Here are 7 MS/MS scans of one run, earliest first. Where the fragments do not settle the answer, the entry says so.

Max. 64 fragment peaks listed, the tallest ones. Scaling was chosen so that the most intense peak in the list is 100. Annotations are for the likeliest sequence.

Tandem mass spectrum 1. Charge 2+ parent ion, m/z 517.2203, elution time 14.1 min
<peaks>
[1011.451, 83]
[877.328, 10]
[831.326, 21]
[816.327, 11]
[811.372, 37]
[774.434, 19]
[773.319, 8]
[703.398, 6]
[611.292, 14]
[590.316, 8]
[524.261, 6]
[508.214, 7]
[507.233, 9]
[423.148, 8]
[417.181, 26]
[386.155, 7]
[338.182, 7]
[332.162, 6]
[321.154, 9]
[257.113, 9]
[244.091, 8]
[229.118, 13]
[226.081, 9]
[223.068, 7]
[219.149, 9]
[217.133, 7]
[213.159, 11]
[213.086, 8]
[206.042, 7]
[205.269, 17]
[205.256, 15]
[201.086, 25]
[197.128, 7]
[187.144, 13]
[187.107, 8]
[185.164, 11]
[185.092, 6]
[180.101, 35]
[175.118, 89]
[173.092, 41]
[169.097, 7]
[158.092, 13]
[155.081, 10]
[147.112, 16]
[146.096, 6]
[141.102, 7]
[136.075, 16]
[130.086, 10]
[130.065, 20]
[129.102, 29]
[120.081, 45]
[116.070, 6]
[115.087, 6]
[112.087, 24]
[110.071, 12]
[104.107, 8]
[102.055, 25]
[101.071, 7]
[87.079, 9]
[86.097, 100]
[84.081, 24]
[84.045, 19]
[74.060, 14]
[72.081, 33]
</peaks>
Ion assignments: 175.118 = y1, 338.182 = y2, 524.261 = y3, 611.292 = y4, 417.181 = y6++, 201.086 = b2, 423.148 = b4, 158.092 = y1-NH3, 321.154 = y2-NH3, 507.233 = y3-NH3, 816.327 = y6-NH3, 173.092 = a2, 508.214 = p-H2O++, 84.045 = Imm-E-H2O, 102.055 = Imm-E, 112.087 = Imm-R-NH3, 136.075 = Imm-Y
Top candidate: AEAESWYR with a sodium ion in place of a proton (+21.982 Da); the site is not settled [90%]

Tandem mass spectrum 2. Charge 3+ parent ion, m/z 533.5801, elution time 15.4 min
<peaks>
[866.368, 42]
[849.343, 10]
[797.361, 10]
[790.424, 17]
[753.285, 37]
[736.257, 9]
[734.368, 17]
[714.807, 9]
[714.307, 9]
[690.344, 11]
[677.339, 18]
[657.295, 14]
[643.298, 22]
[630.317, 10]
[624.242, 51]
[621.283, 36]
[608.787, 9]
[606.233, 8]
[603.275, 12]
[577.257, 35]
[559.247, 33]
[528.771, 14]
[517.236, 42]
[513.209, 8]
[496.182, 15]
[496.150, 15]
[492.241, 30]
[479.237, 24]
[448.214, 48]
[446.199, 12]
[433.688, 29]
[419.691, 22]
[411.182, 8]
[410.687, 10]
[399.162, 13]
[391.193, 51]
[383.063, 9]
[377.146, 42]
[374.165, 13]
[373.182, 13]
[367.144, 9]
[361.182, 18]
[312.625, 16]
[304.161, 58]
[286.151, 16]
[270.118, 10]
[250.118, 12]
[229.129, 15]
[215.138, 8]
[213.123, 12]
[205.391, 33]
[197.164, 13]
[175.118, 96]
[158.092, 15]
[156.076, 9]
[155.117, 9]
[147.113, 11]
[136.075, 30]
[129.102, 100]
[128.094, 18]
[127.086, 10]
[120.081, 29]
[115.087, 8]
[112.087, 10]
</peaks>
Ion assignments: 175.118 = y1, 304.161 = y2, 391.193 = y3, 492.241 = y4, 621.283 = y5, 734.368 = y6, 158.092 = y1-NH3, 286.151 = y2-H2O, 373.182 = y3-H2O, 374.165 = y3-NH3, 603.275 = y5-H2O, 112.087 = Imm-R-NH3
Top candidate: KLAEQELIETSER plus an iron(III) ion in place of three protons (+52.911 Da), site not determined [90%]

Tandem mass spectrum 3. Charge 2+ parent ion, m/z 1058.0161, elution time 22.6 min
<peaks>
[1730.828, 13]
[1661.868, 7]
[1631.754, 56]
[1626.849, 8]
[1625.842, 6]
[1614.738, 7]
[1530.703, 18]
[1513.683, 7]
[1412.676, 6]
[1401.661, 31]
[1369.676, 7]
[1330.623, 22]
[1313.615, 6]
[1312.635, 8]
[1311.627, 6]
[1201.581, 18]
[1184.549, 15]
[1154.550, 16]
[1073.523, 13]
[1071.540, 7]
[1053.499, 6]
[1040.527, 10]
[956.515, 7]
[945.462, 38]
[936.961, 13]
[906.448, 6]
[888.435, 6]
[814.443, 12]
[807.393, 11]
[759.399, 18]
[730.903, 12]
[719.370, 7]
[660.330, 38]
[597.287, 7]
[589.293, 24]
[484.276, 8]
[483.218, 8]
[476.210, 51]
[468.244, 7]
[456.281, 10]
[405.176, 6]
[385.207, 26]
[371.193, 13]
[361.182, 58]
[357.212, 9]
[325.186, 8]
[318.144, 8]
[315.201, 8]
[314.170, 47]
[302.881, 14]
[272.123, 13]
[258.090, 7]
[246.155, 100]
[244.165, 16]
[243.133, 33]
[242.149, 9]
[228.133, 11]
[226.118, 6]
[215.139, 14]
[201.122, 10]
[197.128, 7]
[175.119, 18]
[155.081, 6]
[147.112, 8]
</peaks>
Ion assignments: 175.119 = y1, 246.155 = y2, 361.182 = y3, 1530.703 = y14, 1631.754 = y15, 1730.828 = y16, 936.961 = y18++, 243.133 = b2, 314.170 = b3, 385.207 = b4, 484.276 = b5, 1513.683 = y14-NH3, 1614.738 = y15-NH3, 215.139 = a2, 357.212 = a4, 456.281 = a5, 201.122 = int(VT), 242.149 = int(AAV), 272.123 = int(EAA), 371.193 = int(EAAV)
Top candidate: LEAAVTQSEQQGE(cam)AALADAR [20%]; alternatively LEAAVTQSE(cam)QQGEAALADAR [15%]
These differ only in where the modification sits.

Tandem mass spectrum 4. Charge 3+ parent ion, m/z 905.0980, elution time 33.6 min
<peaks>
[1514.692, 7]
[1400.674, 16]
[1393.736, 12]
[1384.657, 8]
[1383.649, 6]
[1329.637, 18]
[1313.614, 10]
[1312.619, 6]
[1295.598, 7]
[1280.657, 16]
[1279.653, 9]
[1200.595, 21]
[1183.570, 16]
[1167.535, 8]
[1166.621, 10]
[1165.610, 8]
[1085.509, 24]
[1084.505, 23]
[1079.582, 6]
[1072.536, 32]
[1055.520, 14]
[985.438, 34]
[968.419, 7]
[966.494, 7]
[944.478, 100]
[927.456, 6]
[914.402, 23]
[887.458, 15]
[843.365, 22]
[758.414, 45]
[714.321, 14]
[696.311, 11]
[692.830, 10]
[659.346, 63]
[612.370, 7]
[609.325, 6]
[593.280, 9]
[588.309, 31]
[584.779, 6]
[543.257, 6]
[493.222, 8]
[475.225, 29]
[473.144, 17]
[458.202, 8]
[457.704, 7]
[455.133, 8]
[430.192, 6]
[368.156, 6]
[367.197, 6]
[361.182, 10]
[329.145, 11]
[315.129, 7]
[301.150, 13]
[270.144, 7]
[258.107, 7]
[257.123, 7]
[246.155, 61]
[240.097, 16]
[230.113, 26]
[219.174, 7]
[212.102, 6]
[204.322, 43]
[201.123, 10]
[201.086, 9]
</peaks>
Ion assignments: 246.155 = y2, 361.182 = y3, 475.225 = y4, 588.309 = y5, 659.346 = y6, 758.414 = y7, 887.458 = y8, 944.478 = y9, 1072.536 = y10, 1200.595 = y11, 1329.637 = y12, 1400.674 = y13, 473.144 = b4, 714.321 = b6, 843.365 = b7, 914.402 = b8, 457.704 = b8++, 985.438 = b9, 493.222 = b9++, 1084.505 = b10, 593.280 = b11++, 1313.614 = b12, 1384.657 = b13, 692.830 = b13++, 458.202 = y4-NH3, 927.456 = y9-NH3, 1183.570 = y11-NH3, 1312.619 = y12-NH3, 1383.649 = y13-NH3, 455.133 = b4-H2O, 696.311 = b6-H2O, 968.419 = b9-NH3, 1167.535 = b11-H2O, 1295.598 = b12-H2O, 201.086 = int(EA), 201.123 = int(VT), 212.102 = int(TQ-H2O), 230.113 = int(TQ), 240.097 = int(EQ-H2O), 257.123 = int(QQ), 258.107 = int(EQ), 301.150 = int(TQA), 315.129 = int(QGE), 329.145 = int(QAE), 430.192 = int(TQAE), 1085.509 = b10 isotope
Top candidate: C(cam)QN(-nh3)SKLEAAVTQAEQQGEVALNDAR [50%]; alternatively C(cam)Q(-nh3)NSKLEAAVTQAEQQGEVALNDAR [25%]
These differ only in where the modification sits.

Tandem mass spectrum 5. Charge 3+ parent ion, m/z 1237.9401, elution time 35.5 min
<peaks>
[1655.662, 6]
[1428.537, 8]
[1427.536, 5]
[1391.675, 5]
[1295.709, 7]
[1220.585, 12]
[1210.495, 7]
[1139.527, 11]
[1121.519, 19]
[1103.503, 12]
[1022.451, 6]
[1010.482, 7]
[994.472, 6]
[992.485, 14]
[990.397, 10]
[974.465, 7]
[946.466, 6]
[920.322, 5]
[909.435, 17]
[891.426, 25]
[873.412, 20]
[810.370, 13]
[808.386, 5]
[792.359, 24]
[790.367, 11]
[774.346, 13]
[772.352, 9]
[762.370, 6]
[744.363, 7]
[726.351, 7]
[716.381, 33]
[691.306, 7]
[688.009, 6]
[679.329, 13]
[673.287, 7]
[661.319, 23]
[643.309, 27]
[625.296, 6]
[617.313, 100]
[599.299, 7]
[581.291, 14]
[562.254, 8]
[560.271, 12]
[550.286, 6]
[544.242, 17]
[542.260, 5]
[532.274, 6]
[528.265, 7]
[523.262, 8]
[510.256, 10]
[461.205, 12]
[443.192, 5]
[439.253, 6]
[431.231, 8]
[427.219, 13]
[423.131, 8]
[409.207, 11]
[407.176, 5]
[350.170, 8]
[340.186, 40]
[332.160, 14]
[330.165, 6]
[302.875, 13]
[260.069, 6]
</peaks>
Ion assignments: 560.271 = y10++, 330.165 = b3, 461.205 = b4, 992.485 = b9, 946.466 = b17++, 1010.482 = b19++, 643.309 = y12-H2O++, 443.192 = b4-H2O, 974.465 = b9-H2O
Top candidate: LSEMSVTLMRDPSM(ox)SPLGAATLTPSSTC(cam)PSLIEGR via the M+3 peak [15%]; alternatively LSEMSVTLM(ox)RDPSMSPLGAATLTPSSTC(cam)PSLIEGR via the M+3 peak [15%]
These differ only in where the modification sits.

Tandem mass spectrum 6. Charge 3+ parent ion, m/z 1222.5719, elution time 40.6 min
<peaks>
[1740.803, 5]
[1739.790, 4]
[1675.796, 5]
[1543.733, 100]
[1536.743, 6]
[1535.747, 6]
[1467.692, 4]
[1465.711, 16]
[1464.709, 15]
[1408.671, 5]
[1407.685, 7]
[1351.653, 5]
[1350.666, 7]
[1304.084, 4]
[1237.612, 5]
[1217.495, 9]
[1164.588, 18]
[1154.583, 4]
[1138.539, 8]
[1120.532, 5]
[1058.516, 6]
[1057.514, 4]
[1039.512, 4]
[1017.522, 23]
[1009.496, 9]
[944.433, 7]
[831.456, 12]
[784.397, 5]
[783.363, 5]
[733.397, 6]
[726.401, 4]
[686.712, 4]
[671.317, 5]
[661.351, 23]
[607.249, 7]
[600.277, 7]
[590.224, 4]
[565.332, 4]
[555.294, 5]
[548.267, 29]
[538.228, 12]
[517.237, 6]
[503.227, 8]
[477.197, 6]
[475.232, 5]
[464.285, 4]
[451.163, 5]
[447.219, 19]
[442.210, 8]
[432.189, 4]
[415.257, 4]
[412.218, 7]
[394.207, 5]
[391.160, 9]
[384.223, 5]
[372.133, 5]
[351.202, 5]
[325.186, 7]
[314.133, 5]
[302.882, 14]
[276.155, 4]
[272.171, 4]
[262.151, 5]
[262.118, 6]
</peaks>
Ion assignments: 276.155 = y2, 447.219 = y4, 548.267 = y5, 661.351 = y6, 831.456 = y8, 1017.522 = y10, 1164.588 = y11, 1350.666 = y12, 1407.685 = y13, 1464.709 = y14, 1535.747 = y15, 1739.790 = y17, 1304.084 = y26++, 503.227 = b5, 600.277 = b6, 671.317 = b7, 784.397 = b8, 944.433 = b9, 1057.514 = b10, 1675.796 = y17-CH4SO, 372.133 = b4-H2O, 1039.512 = b10-H2O, 475.232 = a5, 262.118 = int(GGF), 391.160 = int(FGEG), 432.189 = int(ASC(cam)L), 442.210 = int(C(cam)LPA), 517.237 = int(PSGGFA), 555.294 = int(PALC(cam)L), 1058.516 = b10 isotope, 1465.711 = y14 isotope, 1536.743 = y15 isotope, 1740.803 = y17 isotope
Top candidate: AASC(cam)LPALC(cam)LPSGGFATSYGM(ox)AGGWFGEGILTGNEK via the M+2 peak [90%]; alternatively AASC(cam)LPALC(cam)LP(ox)SGGFATSYGMAGGWFGEGILTGNEK via the M+2 peak [5%]
These differ only in where the modification sits.

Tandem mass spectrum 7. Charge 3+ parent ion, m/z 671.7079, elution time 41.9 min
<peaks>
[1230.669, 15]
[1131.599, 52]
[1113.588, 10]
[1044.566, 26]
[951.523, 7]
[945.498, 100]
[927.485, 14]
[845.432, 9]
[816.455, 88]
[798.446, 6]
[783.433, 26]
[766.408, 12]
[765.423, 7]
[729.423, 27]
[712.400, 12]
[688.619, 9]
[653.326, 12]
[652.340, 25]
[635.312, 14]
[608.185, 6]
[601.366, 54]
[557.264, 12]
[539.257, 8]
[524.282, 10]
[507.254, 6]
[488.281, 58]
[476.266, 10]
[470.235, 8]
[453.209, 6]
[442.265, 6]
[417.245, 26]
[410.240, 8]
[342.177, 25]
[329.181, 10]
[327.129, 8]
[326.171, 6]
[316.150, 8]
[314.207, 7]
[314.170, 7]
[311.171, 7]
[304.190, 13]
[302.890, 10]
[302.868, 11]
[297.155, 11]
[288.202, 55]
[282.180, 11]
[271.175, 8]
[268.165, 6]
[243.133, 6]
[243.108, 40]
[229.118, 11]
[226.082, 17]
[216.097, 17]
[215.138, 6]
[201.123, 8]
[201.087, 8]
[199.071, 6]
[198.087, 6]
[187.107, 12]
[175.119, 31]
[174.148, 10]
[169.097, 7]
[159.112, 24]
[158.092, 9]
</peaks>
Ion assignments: 175.119 = y1, 288.202 = y2, 417.245 = y3, 488.281 = y4, 601.366 = y5, 729.423 = y6, 816.455 = y7, 945.498 = y8, 1044.566 = y9, 1131.599 = y10, 1230.669 = y11, 243.108 = b2, 342.177 = b3, 470.235 = b4, 557.264 = b5, 783.433 = b7, 158.092 = y1-NH3, 271.175 = y2-NH3, 712.400 = y6-NH3, 798.446 = y7-H2O, 927.485 = y8-H2O, 1113.588 = y10-H2O, 226.082 = b2-NH3, 453.209 = b4-NH3, 539.257 = b5-H2O, 652.340 = b6-H2O, 653.326 = b6-NH3, 765.423 = b7-H2O, 766.408 = b7-NH3, 951.523 = b9-H2O, 159.112 = int(VS-CO), 169.097 = int(VS-H2O), 187.107 = int(VS), 198.087 = int(QS-H2O), 201.087 = int(AE), 201.123 = int(SL), 215.138 = int(EI-CO), 216.097 = int(QS), 229.118 = int(VE), 243.133 = int(EI), 311.171 = int(QSL-H2O), 314.170 = int(LAE), 314.207 = int(SLI), 316.150 = int(SVE), 329.181 = int(QSL), 442.265 = int(QSLI)
Top candidate: NQVQSLIVSVESQLAEIR [90%]
Termini: one end was not made by the enzyme

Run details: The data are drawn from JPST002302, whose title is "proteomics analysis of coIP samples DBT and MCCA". Biological source: Mus musculus. The sample: treatment: anti-MCCA antibody pull-down. Protease used: trypsin. The mass spectrometer used was Q Exactive, with HCD as the fragmentation method.